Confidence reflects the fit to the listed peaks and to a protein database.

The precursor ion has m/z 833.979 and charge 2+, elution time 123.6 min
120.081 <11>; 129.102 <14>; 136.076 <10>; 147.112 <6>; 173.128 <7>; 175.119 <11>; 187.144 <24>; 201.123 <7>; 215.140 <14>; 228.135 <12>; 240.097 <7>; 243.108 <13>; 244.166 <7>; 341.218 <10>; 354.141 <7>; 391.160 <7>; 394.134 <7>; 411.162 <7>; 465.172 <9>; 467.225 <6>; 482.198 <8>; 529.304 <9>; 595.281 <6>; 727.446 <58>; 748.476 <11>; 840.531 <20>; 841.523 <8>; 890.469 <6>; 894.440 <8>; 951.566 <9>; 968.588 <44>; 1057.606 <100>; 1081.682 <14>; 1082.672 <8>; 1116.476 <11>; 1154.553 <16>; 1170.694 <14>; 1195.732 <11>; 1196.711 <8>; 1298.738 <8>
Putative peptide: TIEQNIQLPAALLSR (confident, 99%)
Calculated mass: 1665.9414 Da
Measured neutral mass: 1665.943 Da
Stretches of unproven order: T1-I2, E3-N5, P9-S14
Identified fragments: 175.119: y1, 187.144: a2, 215.140: b2, 727.446: y7, 840.531: y8, 951.566: y9-17, 968.588: y9, 1081.682: y10

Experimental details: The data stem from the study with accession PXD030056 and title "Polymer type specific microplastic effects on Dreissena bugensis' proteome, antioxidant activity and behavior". The sample was taken from Dreissena rostriformis bugensis. Sample conditions: material: digestive gland. The enzyme used for digestion was trypsin. For these measurements the instrument was Q Exactive HF-X.